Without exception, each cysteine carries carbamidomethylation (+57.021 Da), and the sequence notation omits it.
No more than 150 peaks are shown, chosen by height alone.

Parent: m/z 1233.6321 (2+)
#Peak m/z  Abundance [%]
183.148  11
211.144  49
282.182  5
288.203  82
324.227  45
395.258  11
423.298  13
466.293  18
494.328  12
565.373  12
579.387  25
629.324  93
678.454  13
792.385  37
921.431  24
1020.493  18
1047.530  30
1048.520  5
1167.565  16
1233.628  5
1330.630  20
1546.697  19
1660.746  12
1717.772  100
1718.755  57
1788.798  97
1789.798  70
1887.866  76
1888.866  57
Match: ALAPLIVAGNSEYFVEYPEDIR
Posterior probability: 0.99
Error: +0.7 ppm
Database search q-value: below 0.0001
Species: Pseudomonas putida
Stretches of unproven order: A1-I6, S11-E12, P18-D20, I21-R22
Ion assignments:
288.203: y2
629.324: y5
792.385: y6
921.431: y7
1020.493: y8
1167.565: y9
1330.630: y10
1546.697: y12
1660.746: y13
1717.772: y14
1788.798: y15
1887.866: y16
579.387: b6
678.454: b7
1048.520: y18-H2O++
1233.628: precursor++
183.148: internal PL-CO
211.144: internal PL
282.182: internal LAP
324.227: internal PLI
423.298: internal PLIV
1789.798: y15 isotope
1888.866: y16 isotope

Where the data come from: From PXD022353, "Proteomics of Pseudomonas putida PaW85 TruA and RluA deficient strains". Organism(s): Pseudomonas putida KT2440. Recorded for this sample: strain: PaW85 (KT2440 isogenic); material: whole cells; genotype: rluA deletion; medium: M9 glucose + casamino acids; time: mid-log phase. Enzymatic digestion was performed using trypsin. The instrument in this experiment was LTQ Orbitrap XL.